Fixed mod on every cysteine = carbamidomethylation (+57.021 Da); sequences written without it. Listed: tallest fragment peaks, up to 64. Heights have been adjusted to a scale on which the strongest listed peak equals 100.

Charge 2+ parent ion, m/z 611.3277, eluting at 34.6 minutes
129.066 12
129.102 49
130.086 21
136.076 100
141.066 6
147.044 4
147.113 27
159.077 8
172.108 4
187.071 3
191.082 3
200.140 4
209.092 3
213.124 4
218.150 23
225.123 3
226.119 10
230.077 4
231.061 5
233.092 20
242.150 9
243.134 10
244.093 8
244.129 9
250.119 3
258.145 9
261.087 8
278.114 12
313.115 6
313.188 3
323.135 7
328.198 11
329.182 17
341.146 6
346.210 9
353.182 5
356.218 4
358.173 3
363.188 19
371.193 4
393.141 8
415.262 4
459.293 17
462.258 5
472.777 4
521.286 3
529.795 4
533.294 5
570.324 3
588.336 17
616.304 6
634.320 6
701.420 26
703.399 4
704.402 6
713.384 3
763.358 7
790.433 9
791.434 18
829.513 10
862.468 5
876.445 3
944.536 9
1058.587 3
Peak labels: 147.11: y1+ +K, 218.15: y2+ +A, 346.21: y3+ +Q, 459.29: y4+ +L, 588.34: y5+ +E, 701.42: y6+ +L, 829.51: y7+ +K, 415.26: y7++, 944.54: y8+ +D, 472.78: y8++, 1058.59: y9+ +N, 529.80: y9++, 278.11: b2+ +YN, 393.14: b3+ +D, 634.32: b5+ +KL, 763.36: b6+ +E, 876.45: b7+ +L, 129.10: y1-H2O+, 130.09: y1-NH3+, 200.14: y2-H2O+, 328.20: y3-H2O+, 329.18: y3-NH3+, 570.32: y5-H2O+, 521.29: y9-NH3++, 261.09: b2-NH3+, 616.30: b5-H2O+, 250.12: a2+, 225.12: int. LE-H2O, 230.08: int. ND, 242.15: int. LQ, 243.13: int. LE, 244.13: int. DK, 313.19: int. LQA, 353.18: int. ELQ-H2O, 356.22: int. LEL, 358.17: int. NDK, 371.19: int. ELQ, 136.08: immonium Y
Peptide call: YNDKLELQAK - 99%
Formula: C54H88N14O18 | Monoisotopic mass: 1220.6401 Da | Mass error: +0.6 ppm | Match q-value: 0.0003 | Source protein: Antigen, putative (TDE_2699, Q73J77) | Position in protein: 500-509 | Protein's organism: Treponema denticola | Measured neutral mass: 1220.641 Da
Another precursor seems to contribute: AGDDASGLAVSEK, 2+, precursor 610.29. Ions: 129.07: b2+, 244.09: b3+, 363.19: y3+, 462.26: y4+, 533.29: y5+, 703.40: y7+, 790.43: y8+

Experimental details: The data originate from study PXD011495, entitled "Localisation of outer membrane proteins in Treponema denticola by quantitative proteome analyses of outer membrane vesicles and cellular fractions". The sample analysed here came from Treponema denticola ATCC 35405. The peptides result from digestion with trypsin. The instrument was Q Exactive, and the fragmentation method was HCD.